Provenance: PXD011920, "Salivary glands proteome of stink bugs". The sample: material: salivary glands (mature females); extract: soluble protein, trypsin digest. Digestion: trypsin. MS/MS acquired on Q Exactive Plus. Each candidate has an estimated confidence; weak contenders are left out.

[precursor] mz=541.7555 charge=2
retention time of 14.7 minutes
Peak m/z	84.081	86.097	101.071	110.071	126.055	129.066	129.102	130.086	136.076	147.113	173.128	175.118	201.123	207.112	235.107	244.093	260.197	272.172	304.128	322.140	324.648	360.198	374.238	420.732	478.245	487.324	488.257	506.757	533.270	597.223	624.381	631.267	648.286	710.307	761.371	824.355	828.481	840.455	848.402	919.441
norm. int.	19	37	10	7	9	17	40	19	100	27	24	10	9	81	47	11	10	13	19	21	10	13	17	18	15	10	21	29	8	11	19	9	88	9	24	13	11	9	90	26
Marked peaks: 175.118: y1 +R, 360.198: y3 +AN, 488.257: y4 +Q, 648.286: y5 +C(+57.02), 324.648: y5²⁺, 761.371: y6 +I, 848.402: y7 +S, 919.441: y8 +A, 235.107: b2 +YA, 322.140: b3 +S, 304.128: b3-H2O, 207.112: a2, 173.128: int SI-CO, 201.123: int SI, 86.097: imm. L/I, 101.071: imm. Q, 136.076: imm. Y
Suggested sequence: YASIC(+57.02)QANR (prob. 99%)
Molecular formula: C44H71N15O15S; Theoretical neutral mass: 1081.4975 Da; Error: -1.0 ppm; Bonds covered: 7 of 8; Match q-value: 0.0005; Stretches of unproven order: A7-N8
Likely co-fragmented peptide: AGDSEHINLK, 2+, precursor 542.28. Ions: 129.066: b2, 147.113: y1, 244.093: b3, 260.197: y2, 374.238: y3, 487.324: y4, 597.223: b6, 624.381: y5, 710.307: b7, 824.355: b8, 840.455: y7